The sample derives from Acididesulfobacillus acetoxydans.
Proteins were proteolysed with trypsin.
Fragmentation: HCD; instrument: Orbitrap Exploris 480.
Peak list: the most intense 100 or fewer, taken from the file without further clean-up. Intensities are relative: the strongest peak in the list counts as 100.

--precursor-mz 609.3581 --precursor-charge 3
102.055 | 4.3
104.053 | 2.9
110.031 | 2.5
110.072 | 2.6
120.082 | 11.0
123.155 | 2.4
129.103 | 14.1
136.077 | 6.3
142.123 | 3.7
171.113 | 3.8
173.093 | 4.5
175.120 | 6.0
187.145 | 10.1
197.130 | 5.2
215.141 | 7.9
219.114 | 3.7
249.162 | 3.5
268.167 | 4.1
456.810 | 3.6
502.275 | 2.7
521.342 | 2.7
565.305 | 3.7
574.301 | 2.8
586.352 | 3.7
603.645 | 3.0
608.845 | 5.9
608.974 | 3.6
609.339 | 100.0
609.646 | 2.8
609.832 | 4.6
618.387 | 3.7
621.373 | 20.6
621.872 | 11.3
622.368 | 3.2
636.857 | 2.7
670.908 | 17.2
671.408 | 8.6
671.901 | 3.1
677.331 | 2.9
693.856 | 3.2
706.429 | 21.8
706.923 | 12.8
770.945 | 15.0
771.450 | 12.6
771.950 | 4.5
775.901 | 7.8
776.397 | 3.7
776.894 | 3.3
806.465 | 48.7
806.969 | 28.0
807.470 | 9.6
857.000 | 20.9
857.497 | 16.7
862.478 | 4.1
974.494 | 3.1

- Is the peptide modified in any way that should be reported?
  No, nothing to report.

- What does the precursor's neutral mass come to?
  Mass (neutral) 1825.052 Da, computed as (m/z − 1.00728) × 3.

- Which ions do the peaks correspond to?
  806.465 y15++, 806.969 y15++ iso1, 706.429 y13++, 857.000 y16++, 621.373 y11++, 670.908 y12++, 857.497 y16++ iso1, 770.945 y14++, 771.450 y14++ iso1, 621.872 y11++ iso1, 187.145 a2, 807.470 y15++ iso2, 671.408 y12++ iso1, 215.141 b2, 175.120 y1, 197.130 b2-H2O, 173.093 int(TA), 771.950 y14++ iso2, 102.055 immonium E, 268.167 b3-H2O, 171.113 int(AV), 456.810 y8++, 622.368 y11++ iso2, 521.342 y9++

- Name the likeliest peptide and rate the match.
  LTAEAVAEELGILRGKR
Reliability: 99%
Also possible: -

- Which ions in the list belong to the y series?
  y1, y8, y9, y11, y12, y13, y14, y15 and y16.